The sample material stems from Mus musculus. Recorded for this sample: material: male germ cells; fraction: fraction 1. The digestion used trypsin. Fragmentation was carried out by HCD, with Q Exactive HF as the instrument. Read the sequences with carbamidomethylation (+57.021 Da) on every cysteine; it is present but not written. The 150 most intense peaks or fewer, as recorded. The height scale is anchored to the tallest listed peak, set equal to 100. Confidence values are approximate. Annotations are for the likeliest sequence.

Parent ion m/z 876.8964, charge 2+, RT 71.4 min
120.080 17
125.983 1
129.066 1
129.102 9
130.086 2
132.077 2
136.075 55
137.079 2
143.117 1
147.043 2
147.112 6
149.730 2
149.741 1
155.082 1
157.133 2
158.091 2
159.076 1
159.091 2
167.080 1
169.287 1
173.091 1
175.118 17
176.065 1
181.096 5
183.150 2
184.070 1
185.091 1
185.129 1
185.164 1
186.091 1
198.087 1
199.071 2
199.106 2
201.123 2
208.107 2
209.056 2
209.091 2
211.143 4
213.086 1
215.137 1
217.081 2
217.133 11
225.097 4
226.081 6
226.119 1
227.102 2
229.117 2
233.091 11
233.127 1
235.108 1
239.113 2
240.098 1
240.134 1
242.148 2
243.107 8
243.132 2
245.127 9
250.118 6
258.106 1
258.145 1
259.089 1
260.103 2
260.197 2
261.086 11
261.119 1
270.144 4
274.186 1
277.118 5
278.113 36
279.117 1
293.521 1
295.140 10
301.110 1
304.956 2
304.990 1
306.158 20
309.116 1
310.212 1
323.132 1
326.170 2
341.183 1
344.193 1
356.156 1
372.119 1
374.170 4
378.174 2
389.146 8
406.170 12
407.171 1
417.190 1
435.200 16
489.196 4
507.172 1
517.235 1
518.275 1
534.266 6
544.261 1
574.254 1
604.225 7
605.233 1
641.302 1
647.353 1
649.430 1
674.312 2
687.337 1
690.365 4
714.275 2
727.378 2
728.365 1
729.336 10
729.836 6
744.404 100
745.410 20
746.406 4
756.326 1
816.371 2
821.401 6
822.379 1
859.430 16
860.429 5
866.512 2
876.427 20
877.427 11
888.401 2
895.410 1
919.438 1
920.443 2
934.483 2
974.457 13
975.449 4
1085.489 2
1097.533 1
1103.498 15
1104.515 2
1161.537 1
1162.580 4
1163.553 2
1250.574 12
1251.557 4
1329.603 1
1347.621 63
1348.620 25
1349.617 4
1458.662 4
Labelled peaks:
175.118,y1 +R
306.158,y2 +M
435.200,y3 +E
534.266,y4 +V
647.353,y5 +L
744.404,y6 +P
859.430,y7 +D
974.457,y8 +D
1103.498,y9 +E
1250.574,y10 +F
1347.621,y11 +P
674.312,y11^2
278.113,b2 +YN
406.170,b3 +Q
158.091,y1-NH3
417.190,y3-H2O
727.378,y6-NH3
1085.489,y9-H2O
1329.603,y11-H2O
1458.662,y12-NH3
729.336,y12-H2O^2
260.103,b2-H2O
261.086,b2-NH3
389.146,b3-NH3
250.118,a2
378.174,a3
183.150,internal PL-CO
185.091,internal DP-CO
201.123,internal VE-CO
211.143,internal PL
213.086,internal DP
217.133,internal PF-CO
226.119,internal QP
229.117,internal VE
243.107,internal NQ
245.127,internal PF
277.118,internal FE
310.212,internal PLV
326.170,internal DPL
356.156,internal PFE-H2O
374.170,internal PFE
489.196,internal PFED
507.172,internal FEDD
604.225,internal PFEDD
120.080,immonium F
136.075,immonium Y
137.079,immonium Y M+1
279.117,b2 M+1
407.171,b3 M+1
605.233,internal PFEDD M+1
729.836,y12-H2O^2 M+1
745.410,y6 M+1
860.429,y7 M+1
1348.620,y11 M+1
1349.617,y11 M+2
Sequence: YNQPFEDDPLVEMR
Match probability: 0.99
Could also be: nothing close
Modifications: none; Elemental formula: C77H113N19O26S; Monoisotopic mass: 1751.7825 Da; Precursor error: -2.4 ppm; Source protein: Holliday junction recognition protein (Hjurp, Q6PG16); Organism: Mus musculus; Neutral mass: 1751.778 Da